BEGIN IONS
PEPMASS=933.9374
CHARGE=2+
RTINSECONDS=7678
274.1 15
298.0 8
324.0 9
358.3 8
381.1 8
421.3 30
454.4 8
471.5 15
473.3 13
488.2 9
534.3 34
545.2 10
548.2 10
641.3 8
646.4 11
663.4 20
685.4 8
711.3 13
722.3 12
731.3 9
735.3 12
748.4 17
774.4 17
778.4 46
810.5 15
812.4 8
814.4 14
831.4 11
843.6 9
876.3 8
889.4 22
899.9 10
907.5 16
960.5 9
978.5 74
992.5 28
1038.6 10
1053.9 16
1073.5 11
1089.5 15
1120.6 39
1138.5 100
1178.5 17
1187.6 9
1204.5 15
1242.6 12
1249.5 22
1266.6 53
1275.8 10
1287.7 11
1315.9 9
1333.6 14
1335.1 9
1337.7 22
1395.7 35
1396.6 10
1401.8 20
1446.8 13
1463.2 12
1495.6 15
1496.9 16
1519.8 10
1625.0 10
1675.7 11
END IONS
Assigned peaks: 274.1: y2 +VR | 421.3: y3 +F | 534.3: y4 +L | 663.4: y5 +E | 778.4: y6 +D | 907.5: y7 +E | 978.5: y8 +A | 1138.5: y9 +C(+57.02) | 1266.6: y10 +Q | 1337.7: y11 +A | 1495.6: y13 +TG | 748.4: y13^2+ | 473.3: b4 | 889.4: b8 | 1089.5: b10 +AE | 1204.5: b11 +D | 1333.6: b12 +E | 646.4: y5-NH3 | 1249.5: y10-NH3 | 711.3: b7-H2O | 1675.7: b15-NH3 | 960.5: b9 or y8-H2O
Possible identities: {"IEETGAQC(+57.02)AEDELFVR": "99%"}
Modifications: carbamidomethylation on C8 | Elemental formula: C78H123N21O30S | Precursor mass error: +7.3 ppm | Bonds covered: 12 of 15

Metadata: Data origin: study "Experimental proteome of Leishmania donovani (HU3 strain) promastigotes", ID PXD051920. Organism: Leishmania donovani. Experimental condition: strain: HU3; material: promastigote cells; time: mid-logarithmic growth phase; medium: RPMI with 10% fetal bovine serum and hemin. Digest: trypsin. The instrument used was LTQ Orbitrap Velos. Low-resolution MS/MS; allow 0.5 m/z on fragment masses.